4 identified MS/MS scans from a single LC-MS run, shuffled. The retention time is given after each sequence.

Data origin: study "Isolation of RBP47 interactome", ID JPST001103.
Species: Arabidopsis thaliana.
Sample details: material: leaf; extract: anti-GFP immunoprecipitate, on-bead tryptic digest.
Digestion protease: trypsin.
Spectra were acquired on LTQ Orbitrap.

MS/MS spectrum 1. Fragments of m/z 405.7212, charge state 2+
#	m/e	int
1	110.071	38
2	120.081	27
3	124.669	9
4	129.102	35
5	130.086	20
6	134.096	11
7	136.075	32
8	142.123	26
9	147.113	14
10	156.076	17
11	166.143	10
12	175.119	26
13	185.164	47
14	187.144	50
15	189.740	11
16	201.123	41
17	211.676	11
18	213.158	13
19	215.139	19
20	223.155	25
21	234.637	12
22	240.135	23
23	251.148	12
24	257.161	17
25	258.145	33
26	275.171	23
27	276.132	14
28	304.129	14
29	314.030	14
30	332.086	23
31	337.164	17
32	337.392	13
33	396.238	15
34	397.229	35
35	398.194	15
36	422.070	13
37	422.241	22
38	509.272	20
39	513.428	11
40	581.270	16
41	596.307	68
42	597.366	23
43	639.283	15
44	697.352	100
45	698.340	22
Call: ITSSFQK
Confidence in the match: 99%
Other possibilities: none
Identified fragments: 120.081 (F immonium); 129.102 (y1-H2O); 130.086 (y1-NH3); 147.113 (y1); 187.144 (a2); 215.139 (b2); 257.161 (y2-H2O); 258.145 (y2-NH3); 275.171 (y2); 422.241 (y3); 509.272 (y4); 596.307 (y5); 697.352 (y6)
RT (min): 35.1

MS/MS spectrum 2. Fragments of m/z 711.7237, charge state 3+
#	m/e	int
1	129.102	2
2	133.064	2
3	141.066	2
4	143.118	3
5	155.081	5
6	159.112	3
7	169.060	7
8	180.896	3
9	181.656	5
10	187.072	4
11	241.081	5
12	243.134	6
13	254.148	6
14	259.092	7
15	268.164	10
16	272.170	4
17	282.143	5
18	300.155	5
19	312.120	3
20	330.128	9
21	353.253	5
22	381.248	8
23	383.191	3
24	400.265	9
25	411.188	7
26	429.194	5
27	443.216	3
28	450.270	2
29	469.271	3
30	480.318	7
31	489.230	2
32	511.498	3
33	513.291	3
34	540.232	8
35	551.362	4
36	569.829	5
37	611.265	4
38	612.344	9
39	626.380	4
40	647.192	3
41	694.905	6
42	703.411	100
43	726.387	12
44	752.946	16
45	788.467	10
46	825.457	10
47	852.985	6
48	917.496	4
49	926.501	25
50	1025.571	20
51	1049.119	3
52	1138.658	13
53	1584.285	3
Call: EGLEEAVPGIIVTVNPDKPR
Confidence in the match: 99%
Other possibilities: none
Identified fragments: 155.081 (int(PG)); 169.060 (b2-H2O); 187.072 (b2); 241.081 (int(EE-H2O)); 243.134 (int(LE)); 254.148 (int(VPG)); 259.092 (int(EE)); 268.164 (int(AVP)); 272.170 (y2); 282.143 (b3-H2O); 300.155 (b3); 312.120 (int(EEA-H2O)); 330.128 (int(EEA)); 381.248 (int(PGII)); 400.265 (y3); 411.188 (b4-H2O); 429.194 (b4); 443.216 (int(LEEA)); 480.318 (int(PGIIV)); 513.291 (y9++); 540.232 (b5-H2O); 569.829 (y10++); 611.265 (b6-H2O); 612.344 (y5); 626.380 (y11++); 694.905 (y13-NH3++); 703.411 (y13++); 726.387 (y6); 752.946 (y14++); 788.467 (y15++); 825.457 (y7); 852.985 (y16++); 917.496 (y17++); 926.501 (y8); 1025.571 (y9); 1138.658 (y10)
RT (min): 98.5

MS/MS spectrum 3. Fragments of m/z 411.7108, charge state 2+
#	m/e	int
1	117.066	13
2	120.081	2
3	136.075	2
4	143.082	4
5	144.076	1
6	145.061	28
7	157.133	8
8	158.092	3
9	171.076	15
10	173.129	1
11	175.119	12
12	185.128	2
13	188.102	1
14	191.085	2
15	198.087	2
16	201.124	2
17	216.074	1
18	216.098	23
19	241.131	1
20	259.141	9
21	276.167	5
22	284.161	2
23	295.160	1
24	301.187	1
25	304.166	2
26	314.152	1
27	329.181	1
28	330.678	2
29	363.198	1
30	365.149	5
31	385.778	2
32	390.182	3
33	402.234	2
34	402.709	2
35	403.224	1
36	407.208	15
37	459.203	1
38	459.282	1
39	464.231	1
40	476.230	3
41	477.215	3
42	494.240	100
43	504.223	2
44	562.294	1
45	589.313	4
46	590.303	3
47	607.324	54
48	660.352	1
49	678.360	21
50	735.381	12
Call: SGALSMTR
Confidence in the match: 99%
Other possibilities: none
Identified fragments: 117.066 (a2); 145.061 (b2); 157.133 (int(AL-CO)); 158.092 (y1-NH3); 173.129 (int(LS-CO)); 175.119 (y1); 185.128 (int(AL)); 188.102 (a3); 198.087 (b3-H2O); 201.124 (int(LS)); 216.098 (b3); 259.141 (y2-NH3); 276.167 (y2); 295.160 (y5-H2O++); 301.187 (a4); 304.166 (y5++); 329.181 (b4); 330.678 (y6-H2O++); 390.182 (y3-NH3); 402.709 (precursor-H2O++); 407.208 (y3); 476.230 (y4-H2O); 477.215 (y4-NH3); 494.240 (y4); 589.313 (y5-H2O); 590.303 (y5-NH3); 607.324 (y5); 660.352 (y6-H2O); 678.360 (y6); 735.381 (y7)
RT (min): 39.4

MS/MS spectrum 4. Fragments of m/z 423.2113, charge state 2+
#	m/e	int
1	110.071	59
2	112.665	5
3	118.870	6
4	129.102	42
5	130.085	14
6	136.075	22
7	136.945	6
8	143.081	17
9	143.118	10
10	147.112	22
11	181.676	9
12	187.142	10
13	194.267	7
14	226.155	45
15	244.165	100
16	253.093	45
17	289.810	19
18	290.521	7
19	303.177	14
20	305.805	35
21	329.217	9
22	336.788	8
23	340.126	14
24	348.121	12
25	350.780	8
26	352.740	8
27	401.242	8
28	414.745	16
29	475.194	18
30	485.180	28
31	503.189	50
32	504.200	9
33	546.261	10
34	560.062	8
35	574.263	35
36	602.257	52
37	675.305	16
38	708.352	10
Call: HDSYVPK
Confidence in the match: 99%
Other possibilities: none
Identified fragments: 110.071 (H immonium); 129.102 (y1-H2O); 130.085 (y1-NH3); 136.075 (Y immonium); 147.112 (y1); 226.155 (y2-H2O); 244.165 (y2); 253.093 (b2); 340.126 (b3); 475.194 (a4); 485.180 (b4-H2O); 503.189 (b4); 574.263 (a5); 602.257 (b5); 708.352 (y6)
RT (min): 29.8